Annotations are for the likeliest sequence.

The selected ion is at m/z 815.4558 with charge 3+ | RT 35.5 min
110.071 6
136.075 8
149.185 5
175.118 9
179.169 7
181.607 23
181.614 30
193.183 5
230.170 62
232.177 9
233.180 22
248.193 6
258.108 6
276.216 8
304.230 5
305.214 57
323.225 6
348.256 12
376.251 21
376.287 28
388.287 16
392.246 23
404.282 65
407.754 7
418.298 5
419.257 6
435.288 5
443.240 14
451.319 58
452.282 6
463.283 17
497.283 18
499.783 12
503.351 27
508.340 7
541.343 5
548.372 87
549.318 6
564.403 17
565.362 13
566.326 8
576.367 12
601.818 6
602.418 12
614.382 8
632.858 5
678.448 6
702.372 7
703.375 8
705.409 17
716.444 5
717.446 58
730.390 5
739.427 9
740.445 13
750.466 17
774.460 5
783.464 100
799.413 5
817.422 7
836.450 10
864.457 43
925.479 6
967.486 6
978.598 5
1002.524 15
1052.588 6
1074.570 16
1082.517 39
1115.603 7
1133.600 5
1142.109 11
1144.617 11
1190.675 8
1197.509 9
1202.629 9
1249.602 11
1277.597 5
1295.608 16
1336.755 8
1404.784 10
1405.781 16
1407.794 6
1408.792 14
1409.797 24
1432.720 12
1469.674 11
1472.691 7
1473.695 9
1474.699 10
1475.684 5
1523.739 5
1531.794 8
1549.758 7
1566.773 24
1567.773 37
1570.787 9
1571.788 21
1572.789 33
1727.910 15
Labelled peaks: no assignments
Putative peptide: unidentified
Neutral mass: 2443.346 Da

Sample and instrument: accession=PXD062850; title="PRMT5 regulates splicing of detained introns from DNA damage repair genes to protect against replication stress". The sample analysed here came from Homo sapiens. The sample: material: Merkel cell carcinoma cells. Proteins were digested with trypsin. Fragment spectra were generated by HCD and measured on Orbitrap Eclipse.